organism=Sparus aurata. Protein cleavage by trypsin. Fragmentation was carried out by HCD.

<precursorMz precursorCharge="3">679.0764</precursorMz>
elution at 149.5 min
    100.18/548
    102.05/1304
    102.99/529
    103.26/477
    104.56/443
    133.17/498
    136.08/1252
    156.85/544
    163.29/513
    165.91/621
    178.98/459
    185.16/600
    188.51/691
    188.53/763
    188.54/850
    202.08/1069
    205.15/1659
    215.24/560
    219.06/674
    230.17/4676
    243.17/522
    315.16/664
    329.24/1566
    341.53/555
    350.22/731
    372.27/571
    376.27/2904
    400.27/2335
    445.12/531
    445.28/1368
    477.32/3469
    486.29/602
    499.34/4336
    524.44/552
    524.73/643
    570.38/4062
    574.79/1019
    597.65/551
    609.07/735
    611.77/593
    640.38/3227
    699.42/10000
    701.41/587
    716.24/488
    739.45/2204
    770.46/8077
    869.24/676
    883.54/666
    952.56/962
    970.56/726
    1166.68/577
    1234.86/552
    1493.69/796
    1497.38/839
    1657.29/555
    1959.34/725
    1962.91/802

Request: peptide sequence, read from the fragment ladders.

For the precursor at m/z 679.0764 in charge state 3+, the neutral mass is 2034.207 Da.

Start at 19.018 (water plus a proton) and follow the y series from the C-terminus:
y1 376.27: +357.25 = K(+229.16)
y2 477.32: +101.05 = T
y3 640.38: +163.06 = Y
y4 739.45: +99.07 = V
Remainder from the last y ion to MH+: 1295.76 = residues not identified by this step

b series, reading in from the N-terminus, initial value a proton (1.007):
b1 329.24: +328.23 = V with the terminal +229.16
b2 400.27: +71.03 = A
b3 499.34: +99.07 = V
b4 570.38: +71.04 = A
b5 699.42: +129.04 = E
b6 770.46: +71.04 = A
b7 883.54: +113.08 = L/I
b8 970.56: +87.02 = S

From b 970.56, y 739.45 and the neutral mass: 326.21 = residues not identified by this step

Together the steps give [+229.1629]-VAVAEALS<326.21>VYTK[+229.1629], with each open stretch written as its mass. L = Leu or Ile.

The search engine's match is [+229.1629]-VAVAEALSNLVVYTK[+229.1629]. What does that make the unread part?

NLV accounts for the 326.21 gap (calc. 326.195).
Whole peptide: calculated 2034.213 Da, measured 2034.207.

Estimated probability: 0.99
Identified fragments:
mz,ion
376.27,y1
477.32,y2
640.38,y3
739.45,y4
329.24,b1
400.27,b2
499.34,b3
570.38,b4
699.42,b5
770.46,b6
883.54,b7
970.56,b8
952.56,b8-H2O
202.08,internal SN
315.16,internal LSN
102.05,immonium E
136.08,immonium Y
230.17,tag ion